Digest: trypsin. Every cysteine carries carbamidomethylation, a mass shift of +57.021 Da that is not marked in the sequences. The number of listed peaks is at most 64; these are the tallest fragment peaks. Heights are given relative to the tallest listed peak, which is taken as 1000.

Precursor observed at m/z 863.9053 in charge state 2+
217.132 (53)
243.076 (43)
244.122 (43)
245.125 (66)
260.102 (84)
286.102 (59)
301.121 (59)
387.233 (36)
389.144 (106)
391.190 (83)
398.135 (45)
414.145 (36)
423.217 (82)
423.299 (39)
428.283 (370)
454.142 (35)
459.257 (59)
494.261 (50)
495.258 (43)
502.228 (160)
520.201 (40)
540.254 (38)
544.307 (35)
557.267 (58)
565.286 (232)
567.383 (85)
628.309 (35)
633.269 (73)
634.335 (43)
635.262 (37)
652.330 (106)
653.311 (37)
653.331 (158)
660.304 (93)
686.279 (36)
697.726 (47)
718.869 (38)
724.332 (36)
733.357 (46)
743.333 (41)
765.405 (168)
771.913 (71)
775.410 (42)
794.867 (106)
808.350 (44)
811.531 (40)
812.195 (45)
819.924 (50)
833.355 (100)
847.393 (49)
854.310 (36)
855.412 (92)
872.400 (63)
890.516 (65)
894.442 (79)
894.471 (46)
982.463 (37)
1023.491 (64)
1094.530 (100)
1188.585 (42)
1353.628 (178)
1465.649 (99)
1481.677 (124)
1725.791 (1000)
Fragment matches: 423.217 y3 | 494.261 y4 | 565.286 y5 | 652.330 y6 | 765.405 y7 | 894.442 y8 | 1023.491 y9 | 1094.530 y10 | 1353.628 y12 | 502.228 b4 | 633.269 b5 | 833.355 b7 | 1465.649 y13-NH3 | 217.132 a2 | 389.144 int MEQ
Peptide: IMEQMAEELSAAFEK
Probability correct: 70%
Close rivals: LMEQMAEELSAAFEK 25%
These differ only by I and L, which have the same mass.